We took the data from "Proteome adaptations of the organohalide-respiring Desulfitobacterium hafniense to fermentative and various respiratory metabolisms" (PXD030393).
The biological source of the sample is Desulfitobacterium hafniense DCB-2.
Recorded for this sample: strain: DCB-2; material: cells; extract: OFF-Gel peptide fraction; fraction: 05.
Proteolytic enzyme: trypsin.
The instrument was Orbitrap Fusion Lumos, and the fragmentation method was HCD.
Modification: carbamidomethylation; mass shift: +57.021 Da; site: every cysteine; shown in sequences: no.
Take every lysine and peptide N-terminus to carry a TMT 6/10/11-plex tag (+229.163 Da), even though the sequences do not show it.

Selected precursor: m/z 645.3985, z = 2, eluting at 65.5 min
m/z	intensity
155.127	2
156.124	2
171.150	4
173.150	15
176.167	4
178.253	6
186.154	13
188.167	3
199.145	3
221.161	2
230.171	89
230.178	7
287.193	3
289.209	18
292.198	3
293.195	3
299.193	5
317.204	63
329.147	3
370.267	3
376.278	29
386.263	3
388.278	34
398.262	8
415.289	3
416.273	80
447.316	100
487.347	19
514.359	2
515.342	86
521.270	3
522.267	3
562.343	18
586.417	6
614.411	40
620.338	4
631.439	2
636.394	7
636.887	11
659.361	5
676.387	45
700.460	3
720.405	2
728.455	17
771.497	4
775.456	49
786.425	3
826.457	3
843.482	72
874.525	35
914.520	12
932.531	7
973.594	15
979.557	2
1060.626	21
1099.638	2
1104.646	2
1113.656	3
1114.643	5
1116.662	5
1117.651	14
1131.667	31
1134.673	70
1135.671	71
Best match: SVVVNDAK 0.99
Modified residues: only the fixed ones
Elemental formula: C51[13C]8H102N12[15N]2O17
Theoretical neutral mass: 1288.7756 Da
Intensity explained: 73%
Bonds covered: 7 of 7
Species: Desulfitobacterium hafniense
Order not shown by the fragments: none
Annotation:
155.127	2	none
156.124	2	none
171.150	4	int(VV-CO)
173.150	15	none
176.167	4	none
178.253	6	none
186.154	13	none
188.167	3	none
199.145	3	int(VV)
221.161	2	none
230.171	89	cleaved tag
230.178	7	none
287.193	3	none
289.209	18	a1
292.198	3	none
293.195	3	none
299.193	5	none
317.204	63	b1
329.147	3	int(VND)
370.267	3	none
376.278	29	y1
386.263	3	none
388.278	34	a2
398.262	8	b2-H2O
415.289	3	none
416.273	80	b2
447.316	100	y2
487.347	19	a3
514.359	2	none
515.342	86	b3
521.270	3	none
522.267	3	none
562.343	18	y3
586.417	6	a4
614.411	40	b4
620.338	4	none
631.439	2	none
636.394	7	prec-H2O++
636.887	11	prec-NH3++
659.361	5	y4-NH3
676.387	45	y4
700.460	3	a5
720.405	2	none
728.455	17	b5
771.497	4	none
775.456	49	y5
786.425	3	none
826.457	3	b6-NH3
843.482	72	b6
874.525	35	y6
914.520	12	b7
932.531	7	none
973.594	15	y7
979.557	2	none
1060.626	21	none
1099.638	2	none
1104.646	2	none
1113.656	3	none
1114.643	5	none
1116.662	5	none
1117.651	14	none
1131.667	31	none
1134.673	70	none
1135.671	71	none